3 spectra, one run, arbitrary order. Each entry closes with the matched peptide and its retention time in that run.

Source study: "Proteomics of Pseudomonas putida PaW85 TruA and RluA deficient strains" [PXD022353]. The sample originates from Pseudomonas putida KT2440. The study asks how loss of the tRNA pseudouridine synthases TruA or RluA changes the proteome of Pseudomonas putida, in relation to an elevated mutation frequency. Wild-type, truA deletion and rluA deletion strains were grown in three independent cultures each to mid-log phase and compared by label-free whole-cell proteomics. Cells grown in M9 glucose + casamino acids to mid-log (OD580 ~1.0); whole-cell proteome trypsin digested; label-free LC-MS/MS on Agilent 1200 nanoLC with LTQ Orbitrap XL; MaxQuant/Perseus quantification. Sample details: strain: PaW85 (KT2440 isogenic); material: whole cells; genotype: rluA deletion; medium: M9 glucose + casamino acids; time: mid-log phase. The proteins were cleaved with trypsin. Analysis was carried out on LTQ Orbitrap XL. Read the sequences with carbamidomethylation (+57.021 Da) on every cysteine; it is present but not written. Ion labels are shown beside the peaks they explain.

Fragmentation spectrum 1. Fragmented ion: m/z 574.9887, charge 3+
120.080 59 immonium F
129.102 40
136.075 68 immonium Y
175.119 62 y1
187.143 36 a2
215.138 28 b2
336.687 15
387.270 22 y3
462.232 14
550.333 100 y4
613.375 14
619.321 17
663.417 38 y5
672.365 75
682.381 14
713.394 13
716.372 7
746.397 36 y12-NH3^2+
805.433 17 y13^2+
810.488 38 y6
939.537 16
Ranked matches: {"LTQQANKEFIYLVR": "99%"}
tR = 142.4 min

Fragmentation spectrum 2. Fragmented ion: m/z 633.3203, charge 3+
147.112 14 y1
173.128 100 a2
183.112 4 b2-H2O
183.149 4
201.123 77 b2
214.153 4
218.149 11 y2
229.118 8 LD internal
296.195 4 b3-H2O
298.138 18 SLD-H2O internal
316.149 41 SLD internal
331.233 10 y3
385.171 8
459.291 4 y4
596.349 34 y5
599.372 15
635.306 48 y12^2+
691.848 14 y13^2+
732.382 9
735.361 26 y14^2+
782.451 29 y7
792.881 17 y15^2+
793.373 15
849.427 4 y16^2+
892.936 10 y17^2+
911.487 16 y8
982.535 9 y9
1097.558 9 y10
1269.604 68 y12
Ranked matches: {"ISLDSLGDDAESVHQLAK": "99%"}
tR = 155.3 min

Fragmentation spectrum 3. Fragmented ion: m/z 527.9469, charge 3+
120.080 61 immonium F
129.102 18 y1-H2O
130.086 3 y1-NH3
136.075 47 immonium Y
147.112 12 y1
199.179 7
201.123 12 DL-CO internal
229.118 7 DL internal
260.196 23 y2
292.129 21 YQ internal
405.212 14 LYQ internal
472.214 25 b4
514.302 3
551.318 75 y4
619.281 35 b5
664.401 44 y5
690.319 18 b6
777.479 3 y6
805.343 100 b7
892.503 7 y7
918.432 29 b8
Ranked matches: {"DRAEFADLLYQIK": "99%"}
tR = 191.7 min